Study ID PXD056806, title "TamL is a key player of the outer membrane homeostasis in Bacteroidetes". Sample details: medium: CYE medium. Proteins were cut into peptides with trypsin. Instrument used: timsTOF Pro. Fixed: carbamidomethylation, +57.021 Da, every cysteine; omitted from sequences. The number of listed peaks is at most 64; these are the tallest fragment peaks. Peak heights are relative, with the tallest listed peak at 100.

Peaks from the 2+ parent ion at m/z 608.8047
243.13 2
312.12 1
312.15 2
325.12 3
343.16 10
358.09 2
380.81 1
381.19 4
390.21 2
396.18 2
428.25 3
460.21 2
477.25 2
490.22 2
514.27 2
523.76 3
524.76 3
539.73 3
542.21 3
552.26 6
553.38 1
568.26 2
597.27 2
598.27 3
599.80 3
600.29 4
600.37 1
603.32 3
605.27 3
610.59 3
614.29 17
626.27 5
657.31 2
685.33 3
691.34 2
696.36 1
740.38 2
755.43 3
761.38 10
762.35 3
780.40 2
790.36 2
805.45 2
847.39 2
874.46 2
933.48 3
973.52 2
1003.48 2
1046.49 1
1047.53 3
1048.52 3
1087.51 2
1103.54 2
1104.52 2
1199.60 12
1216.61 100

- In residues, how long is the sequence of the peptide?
  Residues: 11.

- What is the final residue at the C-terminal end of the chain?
  Arginine, symbol R.

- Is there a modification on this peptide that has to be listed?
  None.

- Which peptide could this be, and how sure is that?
  - IGGDLFHSTNR	99%

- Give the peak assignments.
  390.21,y3
477.25,y4
614.29,y5
761.38,y6
381.19,y6++
874.46,y7
1046.49,y9
523.76,y9++
1103.54,y10
552.26,y10++
343.16,b4
603.32,b6
740.38,b7
460.21,y4-NH3
597.27,y5-NH3
599.80,p-H2O++
600.29,p-NH3++
1216.61,p

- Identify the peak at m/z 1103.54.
  You are looking at y10 at m/z 1103.54, which corresponds to the last 10 residues (GGDLFHSTNR), charge 1+.